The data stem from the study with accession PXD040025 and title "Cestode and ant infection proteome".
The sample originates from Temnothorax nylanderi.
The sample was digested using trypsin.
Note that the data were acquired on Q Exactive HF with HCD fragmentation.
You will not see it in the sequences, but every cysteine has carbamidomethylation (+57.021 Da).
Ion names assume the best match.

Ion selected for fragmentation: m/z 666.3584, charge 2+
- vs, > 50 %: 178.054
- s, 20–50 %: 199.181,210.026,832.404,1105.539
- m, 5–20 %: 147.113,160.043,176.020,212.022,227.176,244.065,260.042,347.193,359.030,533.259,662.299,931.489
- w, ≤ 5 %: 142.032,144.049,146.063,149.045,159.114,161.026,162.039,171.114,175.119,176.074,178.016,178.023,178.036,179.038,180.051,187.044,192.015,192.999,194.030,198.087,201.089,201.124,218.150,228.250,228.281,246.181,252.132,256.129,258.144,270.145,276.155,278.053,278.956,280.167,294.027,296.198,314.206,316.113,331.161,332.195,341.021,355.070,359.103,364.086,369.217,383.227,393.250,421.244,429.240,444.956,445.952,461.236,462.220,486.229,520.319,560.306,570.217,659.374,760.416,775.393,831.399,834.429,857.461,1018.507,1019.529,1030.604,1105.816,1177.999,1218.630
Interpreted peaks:
y1 +K 147.11
y2 +E 276.16
y3 +A 347.19
y4 +D 462.22
y5 +A 533.26
y6 +E 662.30
y7 +I 775.39
y8 +G 832.40
y10 +SV 1018.51
y11 +S 1105.54
y12 +L 1218.63
b2 +IL 227.18
b3 +S 314.21
y2-H2O 258.14
b3-H2O 296.20
b4-H2O 383.23
a2 199.18
int EAD 316.11
int SSVG 331.16
Candidate sequences:
1. ILSSVGIEADAEK 0.99
PTMs: none; Cleavages seen: 11 of 12; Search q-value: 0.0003; Observed mass: 1330.702 Da